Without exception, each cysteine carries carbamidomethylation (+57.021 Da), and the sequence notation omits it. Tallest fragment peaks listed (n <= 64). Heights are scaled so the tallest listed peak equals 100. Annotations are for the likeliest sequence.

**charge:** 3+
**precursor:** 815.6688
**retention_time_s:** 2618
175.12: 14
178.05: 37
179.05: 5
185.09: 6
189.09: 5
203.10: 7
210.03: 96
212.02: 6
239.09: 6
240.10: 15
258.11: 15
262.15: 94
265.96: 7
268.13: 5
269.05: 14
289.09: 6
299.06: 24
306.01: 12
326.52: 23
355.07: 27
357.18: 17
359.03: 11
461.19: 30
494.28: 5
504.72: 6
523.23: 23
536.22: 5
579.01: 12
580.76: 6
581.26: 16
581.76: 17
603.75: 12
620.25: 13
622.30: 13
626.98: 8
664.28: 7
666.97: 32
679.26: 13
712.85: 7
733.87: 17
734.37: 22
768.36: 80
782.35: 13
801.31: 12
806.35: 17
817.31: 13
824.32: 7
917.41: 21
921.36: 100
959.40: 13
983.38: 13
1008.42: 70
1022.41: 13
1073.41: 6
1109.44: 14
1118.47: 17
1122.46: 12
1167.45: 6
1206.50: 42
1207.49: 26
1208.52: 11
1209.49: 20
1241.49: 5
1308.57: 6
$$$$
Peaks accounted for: 175.12 = y1 +R, 262.15 = y2 +S, 536.22 = y4 +NC, 664.28 = y5 +Q, 824.32 = y6 +C, 921.36 = y7 +P, 461.19 = y7^2, 1022.41 = y8 +T, 1109.44 = y9 +S, 1206.50 = y10 +P, 603.75 = y10^2, 620.25 = b11^2
Call: (ac)-MDTKGCTTTNSPSTPCQNCSR (prob. 85%) / MDTK(ac)GCTTTNSPSTPCQNCSR (prob. 5%)
Too few site-determining ions to place the modification firmly.
Mods: acetylation on the N-terminus; Elemental formula: C92H153N31O39S4; Matched intensity: 28%; Bonds covered: 9 of 20; From protein: Keratin, type I cytoskeletal 39 (KRT39, Q6A163); Measured neutral mass: 2443.985 Da; Order taken from the database: M1-S11, N18-C19

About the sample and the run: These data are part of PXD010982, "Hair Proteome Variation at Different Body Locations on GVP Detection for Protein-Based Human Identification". This sample is of Homo sapiens origin. The sample: material: hair. Protease for the digest: trypsin. How were the spectra acquired? On Q Exactive, using HCD.